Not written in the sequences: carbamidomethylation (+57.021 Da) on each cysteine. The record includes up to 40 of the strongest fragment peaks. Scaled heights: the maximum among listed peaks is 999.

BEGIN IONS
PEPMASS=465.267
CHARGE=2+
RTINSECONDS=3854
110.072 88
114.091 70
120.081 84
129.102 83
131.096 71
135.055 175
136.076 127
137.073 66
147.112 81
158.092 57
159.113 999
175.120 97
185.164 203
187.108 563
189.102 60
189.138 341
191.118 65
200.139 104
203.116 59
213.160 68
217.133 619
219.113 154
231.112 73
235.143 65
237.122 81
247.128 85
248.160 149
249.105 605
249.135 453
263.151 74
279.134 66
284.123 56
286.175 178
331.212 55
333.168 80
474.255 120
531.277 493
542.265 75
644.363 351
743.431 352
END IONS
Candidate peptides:
* SVVIGPETK	99%
Mods: none
Calculated mass: 928.5229 Da
Matched intensity: 48%
Bonds covered: 6 of 8
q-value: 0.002
Protein: Flavodoxin-like domain-containing protein (LOC112284006, A9RQ00)
Residues: 91-99
Species: Physcomitrium patens
Neutral mass: 928.519 Da
Order not shown by the fragments: S1-V2, P6-E7
Ion assignments:
a2: 159.113
b2: 187.108
y5: 531.277
y7: 743.431
y6: 644.363
int VI-CO: 185.164
b3: 286.175
y2: 248.160
y4: 474.255
y1-H2O: 129.102
y1: 147.112
int VI: 213.160
int GPE: 284.123

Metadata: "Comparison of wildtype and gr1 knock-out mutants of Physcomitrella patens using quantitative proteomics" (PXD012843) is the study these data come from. Species of origin: Physcomitrium patens. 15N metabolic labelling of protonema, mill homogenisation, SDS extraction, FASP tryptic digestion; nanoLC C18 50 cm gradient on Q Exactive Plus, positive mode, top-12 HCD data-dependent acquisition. Experimental condition: material: protonema; treatment: low light; mixed genotypes: wild type background (plastid roGFP2 sensor line) and gr1 knockout. Protein digestion was performed with trypsin. For these spectra the fragmentation method was HCD.